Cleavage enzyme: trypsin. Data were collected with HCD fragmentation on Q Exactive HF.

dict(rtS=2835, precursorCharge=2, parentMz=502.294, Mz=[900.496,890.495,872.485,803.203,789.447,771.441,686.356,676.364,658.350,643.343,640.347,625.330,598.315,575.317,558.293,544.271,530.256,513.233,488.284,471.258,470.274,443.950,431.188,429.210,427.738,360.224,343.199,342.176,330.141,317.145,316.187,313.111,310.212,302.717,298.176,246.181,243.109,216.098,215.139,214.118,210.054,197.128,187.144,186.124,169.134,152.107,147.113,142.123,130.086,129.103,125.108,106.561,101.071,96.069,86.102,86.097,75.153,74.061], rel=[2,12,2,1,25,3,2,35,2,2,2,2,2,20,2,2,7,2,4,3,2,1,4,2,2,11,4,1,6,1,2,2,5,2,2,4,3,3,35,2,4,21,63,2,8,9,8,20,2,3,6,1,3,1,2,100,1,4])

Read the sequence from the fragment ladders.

The neutral mass is 1002.573 Da for the 2+ precursor at m/z 502.294.

The y series goes from the C-terminus, and its starting value is water plus a proton (19.018):
y1 147.113: +128.095 = K
y2 246.181: +99.068 = V
y3 360.224: +114.043 = N
y4 488.284: +128.060 = Q
y5 575.317: +87.033 = S
y6 676.364: +101.047 = T
y7 789.447: +113.083 = L/I
y8 890.495: +101.048 = T
Gap between the last y ion and the whole peptide (MH+): 113.09 = L/I

Peptide: LTLTSQNVK | calculated mass: 1002.571 Da. The masses do not tell L from I, so that choice is not read from the ladders.

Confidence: almost certain
Assigned peaks: imm. T (74.061), imm. L/I (86.097), imm. Q (101.071), y1-H2O (129.103), y1-NH3 (130.086), y1 (147.113), internal NV-CO (186.124), a2 (187.144), b2-H2O (197.128), internal NV (214.118), b2 (215.139), internal SQ (216.098), internal QN (243.109), y2 (246.181), internal TLT-H2O (298.176), b3-H2O (310.212), internal TLT (316.187), internal TSQ (317.145), internal SQN (330.141), internal QNV (342.176), y3-NH3 (343.199), y3 (360.224), internal SQNV (429.210), internal TSQN (431.188), y4-H2O (470.274), y4-NH3 (471.258), y4 (488.284), y5-NH3 (558.293), y5 (575.317), y6-H2O (658.350), y6 (676.364), y7-H2O (771.441), y7 (789.447), y8-H2O (872.485), y8 (890.495)